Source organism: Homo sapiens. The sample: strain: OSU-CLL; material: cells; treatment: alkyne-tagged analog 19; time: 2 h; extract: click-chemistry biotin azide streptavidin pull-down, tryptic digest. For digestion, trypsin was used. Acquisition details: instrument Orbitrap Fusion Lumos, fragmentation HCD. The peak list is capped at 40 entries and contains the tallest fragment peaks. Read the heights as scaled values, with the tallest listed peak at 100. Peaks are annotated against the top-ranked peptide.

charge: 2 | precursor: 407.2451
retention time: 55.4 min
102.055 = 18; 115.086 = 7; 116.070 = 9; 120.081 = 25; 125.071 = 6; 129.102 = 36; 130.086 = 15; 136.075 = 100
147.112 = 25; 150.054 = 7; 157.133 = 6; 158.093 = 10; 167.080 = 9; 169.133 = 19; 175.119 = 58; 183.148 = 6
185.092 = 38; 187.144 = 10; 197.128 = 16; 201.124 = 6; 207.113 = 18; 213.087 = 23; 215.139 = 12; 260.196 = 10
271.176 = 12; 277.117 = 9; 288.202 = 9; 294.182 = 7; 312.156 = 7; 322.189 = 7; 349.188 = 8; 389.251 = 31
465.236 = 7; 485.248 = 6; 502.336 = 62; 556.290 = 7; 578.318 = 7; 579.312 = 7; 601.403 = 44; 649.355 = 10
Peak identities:
- y1-NH3, 158.093
- int(PV-CO), 169.133
- y1, 175.119
- a2, 185.092
- int(LT-CO), 187.144
- int(PV), 197.128
- b2, 213.087
- int(LT), 215.139
- y2-NH3, 271.176
- y2, 288.202
- b3, 312.156
- y3, 389.251
- y4, 502.336
- y5, 601.403
Rank 1: DPVLTLR (high)
Modifications: none | Formula: C36H64N10O11 | Precursor error: +0.1 ppm | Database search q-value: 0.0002 | Protein's organism: Homo sapiens | Order not fixed by the main ion series: D1-P2